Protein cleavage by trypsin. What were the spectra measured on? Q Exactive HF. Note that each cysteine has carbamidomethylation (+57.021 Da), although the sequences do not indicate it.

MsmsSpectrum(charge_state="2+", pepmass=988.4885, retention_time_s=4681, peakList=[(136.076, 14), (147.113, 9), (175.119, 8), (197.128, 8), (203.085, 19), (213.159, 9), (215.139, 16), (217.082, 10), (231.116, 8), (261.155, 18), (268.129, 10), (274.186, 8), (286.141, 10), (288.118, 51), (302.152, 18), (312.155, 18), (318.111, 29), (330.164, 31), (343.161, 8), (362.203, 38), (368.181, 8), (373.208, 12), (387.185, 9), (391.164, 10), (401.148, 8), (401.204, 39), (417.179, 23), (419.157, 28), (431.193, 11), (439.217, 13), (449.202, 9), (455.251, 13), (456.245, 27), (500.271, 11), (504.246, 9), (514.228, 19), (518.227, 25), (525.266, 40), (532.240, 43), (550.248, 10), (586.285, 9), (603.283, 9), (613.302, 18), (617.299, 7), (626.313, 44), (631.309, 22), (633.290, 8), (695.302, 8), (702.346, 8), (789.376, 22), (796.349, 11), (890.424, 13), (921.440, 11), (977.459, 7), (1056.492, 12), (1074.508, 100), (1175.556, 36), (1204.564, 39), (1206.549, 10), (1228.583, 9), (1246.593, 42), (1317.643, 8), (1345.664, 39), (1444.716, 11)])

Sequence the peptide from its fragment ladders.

Precursor record: m/z 988.4885 | charge 2+ | neutral mass 1974.962 Da.

With water plus a proton (19.018) as the starting point, the y ladder from the C-terminus reads:
y1 147.113: +128.095 = K
y? 261.155: +114.042 = a gap consistent with N, or G + G
y? 362.203: +101.048 = T
y? 525.266: +163.063 = Y
y? 626.313: +101.047 = T
y? 789.376: +163.063 = Y
y? 1246.593: +457.217 = an unresolved gap
y? 1345.664: +99.071 = V
y? 1444.716: +99.052 = V
What is left from the last y ion to MH+: 531.25 = an unresolved gap

For the b series, read from the N-terminus and start from a proton (1.007):
b2 215.139: +214.132 = a gap consistent with L/I + T
b3 330.164: +115.025 = D
b4 401.204: +71.040 = A
b5 532.240: +131.036 = M
b6 631.309: +99.069 = V

That gives [214.132]DAMVV[457.217]YTYT[114.042]K; these steps do not settle the rest.

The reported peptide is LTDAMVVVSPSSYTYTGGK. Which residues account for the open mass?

Gap 214.132 -> LT (214.132)
Gap 457.217 -> VSPSS (457.217)
Gap 114.042 -> GG (114.043)
Peptide mass: 1974.961 Da (calculated).

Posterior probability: 99%
Labelled peaks: 288.118 is int. TDA, 626.313 is y6, 532.240 is b5, 1246.593 is y12, 525.266 is y5, 401.204 is b4, 1345.664 is y13, 362.203 is y4, 330.164 is b3, 318.111 is int. DAM, 419.157 is int. TDAM, 417.179 is int. DAMV, 789.376 is y7, 631.309 is b6, 203.085 is int. AM, 514.228 is b5-H2O, 261.155 is y3, 302.152 is int. AMV, 312.155 is b3-H2O, 613.302 is b6-H2O, 215.139 is b2, 136.076 is imm(Y), 373.208 is a4, 1444.716 is y14, 217.082 is int. TD, 504.246 is a5, 147.113 is y1, 1228.583 is y12-H2O, 231.116 is int. MV, 197.128 is b2-H2O